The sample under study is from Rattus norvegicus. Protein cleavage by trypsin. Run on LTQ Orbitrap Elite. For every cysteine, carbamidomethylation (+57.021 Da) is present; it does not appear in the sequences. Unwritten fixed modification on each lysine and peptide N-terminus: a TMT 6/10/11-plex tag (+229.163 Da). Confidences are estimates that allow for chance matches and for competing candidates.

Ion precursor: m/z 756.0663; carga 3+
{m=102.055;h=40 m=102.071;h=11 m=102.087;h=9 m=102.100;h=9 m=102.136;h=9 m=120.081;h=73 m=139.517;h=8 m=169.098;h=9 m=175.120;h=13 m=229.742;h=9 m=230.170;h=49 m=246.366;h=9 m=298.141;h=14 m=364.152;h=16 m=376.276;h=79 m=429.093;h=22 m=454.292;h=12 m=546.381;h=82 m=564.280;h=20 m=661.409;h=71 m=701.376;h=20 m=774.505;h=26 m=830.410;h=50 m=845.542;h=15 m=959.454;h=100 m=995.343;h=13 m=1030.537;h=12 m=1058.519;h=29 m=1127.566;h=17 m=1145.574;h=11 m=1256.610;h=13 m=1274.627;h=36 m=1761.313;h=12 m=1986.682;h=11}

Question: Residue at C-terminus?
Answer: Residue: lysine (K).

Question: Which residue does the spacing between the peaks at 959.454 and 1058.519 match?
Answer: The two peaks differ by 99.065; this matches valine (V), residue mass 99.068.

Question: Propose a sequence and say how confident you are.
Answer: QLDDEEVSEFALDGLK (almost certain)

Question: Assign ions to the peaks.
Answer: imm(E) (102.055), imm(F) (120.081), whole tag (230.170), internal-SEF (364.152), y_1 (376.276), b_2-NH3 (454.292), y_3 (546.381), y_4 (661.409), b_4 (701.376), y_5 (774.505), b_5 (830.410), y_6 (845.542), b_6 (959.454), b_7 (1058.519), b_8 (1145.574)

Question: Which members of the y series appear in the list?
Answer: y1, y3, y4, y5 and y6.